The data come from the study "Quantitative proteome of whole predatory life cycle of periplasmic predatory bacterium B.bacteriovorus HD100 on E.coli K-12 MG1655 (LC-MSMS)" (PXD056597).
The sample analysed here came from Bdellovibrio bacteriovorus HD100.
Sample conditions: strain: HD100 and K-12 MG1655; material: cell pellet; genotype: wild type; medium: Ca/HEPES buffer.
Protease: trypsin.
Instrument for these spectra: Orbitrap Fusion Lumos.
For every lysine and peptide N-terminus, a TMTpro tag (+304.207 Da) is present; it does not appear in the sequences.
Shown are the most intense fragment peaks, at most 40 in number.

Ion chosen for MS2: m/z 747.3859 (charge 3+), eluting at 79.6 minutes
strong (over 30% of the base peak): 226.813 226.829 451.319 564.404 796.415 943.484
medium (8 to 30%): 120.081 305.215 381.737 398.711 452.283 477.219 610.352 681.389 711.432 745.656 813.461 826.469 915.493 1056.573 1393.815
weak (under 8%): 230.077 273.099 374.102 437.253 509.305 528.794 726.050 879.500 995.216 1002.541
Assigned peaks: 451.32: y1 +K, 564.40: y2 +L, 826.47: y4 +DM(ox), 452.28: b1 +F, 509.31: b2 +G, 610.35: b3 +T, 681.39: b4 +A, 796.42: b5 +D, 943.48: b6 +F, 1056.57: b7 +I, 915.49: a6, 726.05: precursor-CH4SO³⁺, 230.08: internal ND, 120.08: F immonium, 305.22: intact tag
Call: FGTADFINDEDM(ox)LK, probability 99%
Calculated mass: 2239.1328 Da | Precursor mass error: +1.4 ppm | Backbone bonds with an ion: 10 of 13 | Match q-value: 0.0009 | Protein match: Tyrosine--tRNA ligase (tyrS, Q6MNQ2) | Position in protein: 13-26 | Measured neutral mass: 2239.136 Da | Stretches of unproven order: N8-E10, D11-M12